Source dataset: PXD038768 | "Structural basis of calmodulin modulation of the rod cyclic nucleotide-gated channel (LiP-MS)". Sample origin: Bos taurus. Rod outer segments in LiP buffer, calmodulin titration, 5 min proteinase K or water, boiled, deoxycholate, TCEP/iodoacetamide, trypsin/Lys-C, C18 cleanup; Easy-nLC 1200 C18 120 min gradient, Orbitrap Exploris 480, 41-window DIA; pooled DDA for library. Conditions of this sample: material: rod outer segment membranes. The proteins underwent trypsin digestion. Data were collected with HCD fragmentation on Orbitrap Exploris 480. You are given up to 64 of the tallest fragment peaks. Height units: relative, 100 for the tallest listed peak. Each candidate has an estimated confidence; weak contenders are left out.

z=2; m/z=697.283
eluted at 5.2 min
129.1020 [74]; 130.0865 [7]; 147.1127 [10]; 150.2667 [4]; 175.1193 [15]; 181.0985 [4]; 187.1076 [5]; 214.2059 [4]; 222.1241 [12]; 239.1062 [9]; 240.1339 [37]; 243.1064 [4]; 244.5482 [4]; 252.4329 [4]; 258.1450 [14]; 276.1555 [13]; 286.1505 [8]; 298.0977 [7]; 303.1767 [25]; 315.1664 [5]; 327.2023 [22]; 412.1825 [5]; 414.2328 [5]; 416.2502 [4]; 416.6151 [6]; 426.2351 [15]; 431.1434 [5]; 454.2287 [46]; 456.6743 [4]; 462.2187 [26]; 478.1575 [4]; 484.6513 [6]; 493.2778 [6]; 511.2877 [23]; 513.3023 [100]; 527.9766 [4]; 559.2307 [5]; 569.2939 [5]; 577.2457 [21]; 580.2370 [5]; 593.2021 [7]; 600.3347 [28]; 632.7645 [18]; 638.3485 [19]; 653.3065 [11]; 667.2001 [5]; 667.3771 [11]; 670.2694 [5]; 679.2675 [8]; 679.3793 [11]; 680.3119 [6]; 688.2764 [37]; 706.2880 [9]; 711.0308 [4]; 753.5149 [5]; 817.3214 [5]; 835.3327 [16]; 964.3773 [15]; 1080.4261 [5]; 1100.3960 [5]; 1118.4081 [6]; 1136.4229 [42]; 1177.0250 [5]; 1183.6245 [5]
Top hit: EKGDEEEDGEEK
Confidence in the match: 99%
Could also be: none
Mods: none
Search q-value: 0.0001
Protein match: Calnexin (CANX, A7Z066)
Position in protein: 537-548
Taxon: Bos taurus
Measured neutral mass: 1392.551 Da
Stretches of unproven order: G9-E10
Annotation: 129.1020 = y1-H2O, 1136.4229 = y10, 240.1339 = b2-H2O, 688.2764 = b6, 462.2187 = y4, 577.2457 = y5, 632.7645 = y11^2, 835.3327 = y7, 964.3773 = y8, 258.1450 = b2, 276.1555 = y2, 147.1127 = y1, 706.2880 = y6, 130.0865 = y1-NH3, 1118.4081 = b10, 670.2694 = b6-H2O, 559.2307 = b5, 315.1664 = b3, 412.1825 = b4-H2O, 1100.3960 = b10-H2O, 817.3214 = b7, 431.1434 = int GDEE